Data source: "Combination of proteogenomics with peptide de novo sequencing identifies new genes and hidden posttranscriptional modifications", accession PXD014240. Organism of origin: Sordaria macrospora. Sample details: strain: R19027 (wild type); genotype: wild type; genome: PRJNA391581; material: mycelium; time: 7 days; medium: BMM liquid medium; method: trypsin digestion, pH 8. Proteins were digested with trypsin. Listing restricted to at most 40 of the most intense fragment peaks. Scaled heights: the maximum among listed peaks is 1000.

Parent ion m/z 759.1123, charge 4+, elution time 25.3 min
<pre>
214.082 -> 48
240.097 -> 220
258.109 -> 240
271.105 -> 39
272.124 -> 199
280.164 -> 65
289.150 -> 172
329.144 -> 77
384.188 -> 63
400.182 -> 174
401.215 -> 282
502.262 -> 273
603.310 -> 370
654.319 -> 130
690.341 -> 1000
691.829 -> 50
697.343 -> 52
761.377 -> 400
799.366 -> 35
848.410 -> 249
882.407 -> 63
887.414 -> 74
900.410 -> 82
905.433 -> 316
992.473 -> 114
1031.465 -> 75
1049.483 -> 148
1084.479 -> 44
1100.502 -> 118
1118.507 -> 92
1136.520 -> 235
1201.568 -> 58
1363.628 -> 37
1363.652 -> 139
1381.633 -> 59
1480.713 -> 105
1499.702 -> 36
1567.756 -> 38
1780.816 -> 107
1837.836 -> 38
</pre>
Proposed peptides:
1) AAEQPTVTTGTETHATTTVSGSGSASTTPER	probable
Formula: C122H201N37O53 | Theoretical neutral mass: 3032.4170 Da | Protein's organism: Sordaria macrospora | Observed mass: 3032.420 Da | Stretches of unproven order: A1-E3, P5-V19, P29-R31
Fragment assignments:
* 690.341 = y6
* 761.377 = y7
* 603.310 = y5
* 905.433 = y9
* 401.215 = y3
* 502.262 = y4
* 848.410 = y8
* 258.109 = internal-EQ
* 1136.520 = y12
* 240.097 = internal-EQ-H2O
* 272.124 = b3
* 400.182 = b4
* 1049.483 = y11
* 992.473 = y10
* 329.144 = internal-AEQ
* 1031.465 = y11-H2O
* 887.414 = y9-H2O
* 384.188 = y3-NH3